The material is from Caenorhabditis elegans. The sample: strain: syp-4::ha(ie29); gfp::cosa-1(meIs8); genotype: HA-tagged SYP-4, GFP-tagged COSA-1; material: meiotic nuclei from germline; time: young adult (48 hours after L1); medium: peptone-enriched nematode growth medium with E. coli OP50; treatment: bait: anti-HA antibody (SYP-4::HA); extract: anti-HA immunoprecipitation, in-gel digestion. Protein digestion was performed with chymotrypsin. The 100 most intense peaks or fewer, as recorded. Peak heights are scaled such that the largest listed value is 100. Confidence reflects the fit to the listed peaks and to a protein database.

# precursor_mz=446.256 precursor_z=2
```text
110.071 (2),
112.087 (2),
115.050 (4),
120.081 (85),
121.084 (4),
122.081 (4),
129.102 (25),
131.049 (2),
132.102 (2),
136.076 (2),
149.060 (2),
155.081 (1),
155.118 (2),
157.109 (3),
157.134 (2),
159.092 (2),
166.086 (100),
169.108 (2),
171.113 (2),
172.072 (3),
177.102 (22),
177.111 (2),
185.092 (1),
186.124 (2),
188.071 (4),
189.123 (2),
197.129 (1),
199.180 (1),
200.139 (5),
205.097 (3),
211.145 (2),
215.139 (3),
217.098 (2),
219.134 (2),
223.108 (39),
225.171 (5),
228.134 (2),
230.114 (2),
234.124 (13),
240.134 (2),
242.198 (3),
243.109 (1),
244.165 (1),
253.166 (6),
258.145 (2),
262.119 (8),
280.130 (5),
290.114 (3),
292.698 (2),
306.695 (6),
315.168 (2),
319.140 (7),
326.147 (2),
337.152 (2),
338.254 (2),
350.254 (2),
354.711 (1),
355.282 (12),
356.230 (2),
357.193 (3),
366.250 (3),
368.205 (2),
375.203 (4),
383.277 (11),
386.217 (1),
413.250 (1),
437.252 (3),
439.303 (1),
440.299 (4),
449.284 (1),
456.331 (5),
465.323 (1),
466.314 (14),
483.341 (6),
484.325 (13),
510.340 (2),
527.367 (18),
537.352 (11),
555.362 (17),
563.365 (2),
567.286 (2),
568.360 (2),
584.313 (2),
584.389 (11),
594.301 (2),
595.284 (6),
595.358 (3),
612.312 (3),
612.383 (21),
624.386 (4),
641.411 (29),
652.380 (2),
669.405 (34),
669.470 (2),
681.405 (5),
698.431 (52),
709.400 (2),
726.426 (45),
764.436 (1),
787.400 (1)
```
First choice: RLITAGGGF
P(correct): 0.99
Other possibilities: n/a
Modifications: none
Chemical formula: C40H66N12O11
Calculated monoisotopic mass: 890.4974 Da
Explained intensity: 75%
From protein: carnitine O-palmitoyltransferase (cpt-1, Q9U2F2)
Labelled peaks:
mz,ion
112.087,R-NH3 immonium
115.050,int GG
120.081,F immonium
121.084,F immonium isotope
166.086,y1+
172.072,int GGG
197.129,int IT-H2O
205.097,y2-H2O+
215.139,int IT
223.108,y2+
230.114,int TAG
242.198,a2+
243.109,int AGGG
253.166,b2-NH3+
262.119,y3-H2O+
280.130,y3+
306.695,b6++
319.140,y4-H2O+
337.152,y4+
354.711,b8-H2O++
355.282,a3+
366.250,b3-NH3+
383.277,b3+
437.252,precursor-H2O++
456.331,a4+
466.314,b4-H2O+
484.325,b4+
527.367,a5+
537.352,b5-H2O+
555.362,b5+
584.389,a6+
595.358,b6-NH3+
612.383,b6+
641.411,a7+
652.380,b7-NH3+
669.405,b7+
698.431,a8+
709.400,b8-NH3+
726.426,b8+